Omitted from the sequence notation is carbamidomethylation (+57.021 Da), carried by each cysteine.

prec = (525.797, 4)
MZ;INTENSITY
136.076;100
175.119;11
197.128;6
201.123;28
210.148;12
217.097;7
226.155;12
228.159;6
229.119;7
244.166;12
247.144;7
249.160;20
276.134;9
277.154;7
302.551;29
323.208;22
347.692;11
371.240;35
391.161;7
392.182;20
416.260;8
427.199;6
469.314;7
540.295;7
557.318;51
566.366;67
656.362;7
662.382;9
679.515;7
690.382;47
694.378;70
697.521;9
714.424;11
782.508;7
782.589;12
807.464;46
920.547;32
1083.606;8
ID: KLGVEYVDLYLIHWPVR (prob. 99%)
Chemical formula: C102H154N24O24; Monoisotopic mass: 2099.1568 Da; Explained intensity: 67%; Bonds covered: 9 of 16; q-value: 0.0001; Taxon: Cajanus cajan; Measured neutral mass: 2099.159 Da; Order not shown by the fragments: K1-Y6, D8-L9, P15-V16
Marked peaks: {"136.076": "imm. Y", "175.119": "y(1)+", "197.128": "int PV", "201.123": "int VE-CO", "229.119": "int VE", "249.160": "int LY-CO", "277.154": "int LY", "347.692": "y(5)++", "371.240": "y(3)+", "392.182": "int VEY", "540.295": "y(4)-NH3+", "557.318": "y(4)+", "656.362": "y(10)++", "662.382": "a(6)+", "690.382": "b(6)+", "694.378": "y(5)+", "807.464": "y(6)+", "920.547": "y(7)+", "1083.606": "y(8)+"}

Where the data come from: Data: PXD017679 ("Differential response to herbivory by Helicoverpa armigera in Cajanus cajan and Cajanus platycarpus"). The sample was prepared from Cajanus cajan. Conditions of this sample: material: leaf. The proteins had been digested by trypsin. Run on Q Exactive HF.